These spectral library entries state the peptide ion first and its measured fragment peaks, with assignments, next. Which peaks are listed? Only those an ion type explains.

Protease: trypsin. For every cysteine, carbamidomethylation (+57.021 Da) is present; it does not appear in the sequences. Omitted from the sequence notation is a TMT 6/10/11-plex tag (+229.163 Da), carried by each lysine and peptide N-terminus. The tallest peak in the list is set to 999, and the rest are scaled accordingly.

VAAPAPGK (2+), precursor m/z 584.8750
141.103	139	AP-CO internal
169.096	182	AP internal
230.169	999	tag ion
301.241	212	a1
329.237	355	b1
372.284	152	a2
376.270	79	y1
400.272	517	b2
443.315	233	a3
471.309	646	b3
530.349	832	y3
601.387	119	y4
611.406	92	a5
639.400	357	b5
698.437	990	y5
769.477	314	y6
840.511	362	y7
Confidence in the match: 0.99

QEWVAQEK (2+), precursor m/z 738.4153
159.090	60	Imm-W
230.169	999	tag ion
330.232	93	a1
358.227	171	b1
376.274	102	y1
459.272	99	a2
487.268	274	b2
505.316	119	y2
633.375	175	y3
673.349	299	b3
704.412	388	y4
729.408	137	precursor-H2O++
729.906	228	precursor-NH3++
744.423	68	a4
772.415	268	b4
803.480	258	y5
843.454	114	b5
971.514	74	b6
989.559	225	y6
1100.558	106	b7
1118.595	111	y7
Confidence in the match: 0.99